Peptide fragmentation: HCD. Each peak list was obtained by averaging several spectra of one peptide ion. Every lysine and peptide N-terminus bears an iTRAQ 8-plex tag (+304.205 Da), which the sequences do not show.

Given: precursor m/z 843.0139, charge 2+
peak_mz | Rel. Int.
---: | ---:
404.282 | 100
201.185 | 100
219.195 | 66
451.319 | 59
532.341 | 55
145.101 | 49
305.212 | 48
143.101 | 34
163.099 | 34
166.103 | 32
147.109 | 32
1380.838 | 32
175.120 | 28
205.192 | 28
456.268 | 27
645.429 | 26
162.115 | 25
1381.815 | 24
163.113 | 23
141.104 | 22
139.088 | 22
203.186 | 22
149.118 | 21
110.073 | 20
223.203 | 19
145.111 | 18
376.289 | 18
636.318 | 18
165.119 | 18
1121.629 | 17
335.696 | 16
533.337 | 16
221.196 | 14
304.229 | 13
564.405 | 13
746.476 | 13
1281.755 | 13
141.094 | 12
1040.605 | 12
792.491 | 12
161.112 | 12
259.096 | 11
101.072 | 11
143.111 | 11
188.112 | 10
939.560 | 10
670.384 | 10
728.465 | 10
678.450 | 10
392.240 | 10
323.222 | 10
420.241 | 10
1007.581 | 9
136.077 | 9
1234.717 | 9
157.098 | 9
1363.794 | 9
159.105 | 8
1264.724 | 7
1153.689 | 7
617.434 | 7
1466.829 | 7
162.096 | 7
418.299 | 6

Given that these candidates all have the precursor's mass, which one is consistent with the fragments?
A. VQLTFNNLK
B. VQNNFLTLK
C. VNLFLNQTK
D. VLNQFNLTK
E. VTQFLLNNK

Answer: A

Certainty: confident, 99%
Peak assignments:
404.282  b1+
451.319  y1+
532.341  b2+
305.212  intact tag
645.429  b3+
376.289  a1+
1121.629  b7+
533.337  b2+ iso1
564.405  y2+
746.476  b4+
1281.755  y8+
1040.605  y6+
792.491  y4+
101.072  immonium Q
939.560  y5+
728.465  b4-H2O+
678.450  y3+
1007.581  b6+
1234.717  b8+
1264.724  y8-NH3+
1153.689  y7+
617.434  a3+